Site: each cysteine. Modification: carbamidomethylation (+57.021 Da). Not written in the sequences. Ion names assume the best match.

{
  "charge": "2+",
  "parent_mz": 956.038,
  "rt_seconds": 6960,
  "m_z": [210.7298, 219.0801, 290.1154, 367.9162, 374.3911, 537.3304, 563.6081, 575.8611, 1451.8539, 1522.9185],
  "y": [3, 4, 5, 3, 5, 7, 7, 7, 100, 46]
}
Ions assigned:
mz,ion
1451.8539,y14
1522.9185,y15 +A
219.0801,b2 +M(+15.99)A
290.1154,b3 +A
Putative peptide: M(+15.99)AAVAPNLTILVGELVGAR [60%]

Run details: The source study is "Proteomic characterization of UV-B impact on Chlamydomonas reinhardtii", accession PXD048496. Biological source: Chlamydomonas reinhardtii. Recorded for this sample: material: cells, membrane-enriched pellet; treatment: UV-B; time: 16 h; medium: High Salt Medium. Proteins were digested with trypsin. Which instrument? Q Exactive HF.